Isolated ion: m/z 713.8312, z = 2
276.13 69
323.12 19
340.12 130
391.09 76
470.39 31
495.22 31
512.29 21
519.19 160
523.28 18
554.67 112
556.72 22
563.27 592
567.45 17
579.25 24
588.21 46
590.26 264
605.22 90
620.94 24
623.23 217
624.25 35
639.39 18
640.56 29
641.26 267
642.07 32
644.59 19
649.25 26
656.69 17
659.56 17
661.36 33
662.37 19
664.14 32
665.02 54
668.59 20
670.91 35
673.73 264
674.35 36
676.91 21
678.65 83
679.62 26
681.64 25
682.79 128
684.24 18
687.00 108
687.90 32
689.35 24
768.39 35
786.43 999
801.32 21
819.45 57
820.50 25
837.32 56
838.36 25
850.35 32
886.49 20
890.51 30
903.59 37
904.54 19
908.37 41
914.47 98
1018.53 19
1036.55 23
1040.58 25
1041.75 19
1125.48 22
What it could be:
#1 [Formyl]-TGDPNQPVAQDTR	leaning, 70%
#2 T[Formyl]GDPNQPVAQDTR	doubtful, 15%
Too few site-determining ions to place the modification firmly.
Precursor neutral mass: 1425.648 Da
Fragment matches, taking the likeliest candidate: y2 276.13; y3 391.09; b5-H2O 495.22; y4 519.19; y10++ 563.27; y5 590.26; y11++ 620.94; b6-H2O 623.23; b6 641.26; b6 M+1 642.07; y12++ 649.25; y6 689.35; y7-H2O 768.39; y7 786.43; b8-H2O 819.45; b8-H2O M+1 820.50; b8 837.32; b8 M+1 838.36; b9-H2O 890.51; b9 908.37; y8 914.47; b10 1036.55; y10 1125.48

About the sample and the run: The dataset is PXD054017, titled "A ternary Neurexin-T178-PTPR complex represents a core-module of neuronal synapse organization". The study's record names Mus musculus and Rattus norvegicus. Experimental condition: material: brain membrane fraction; treatment: affinity purification with anti-GBRA1; method: Orbitrap Elite, CID top10. Digestion protease: trypsin. Expect fragment mass errors of up to 0.5 m/z.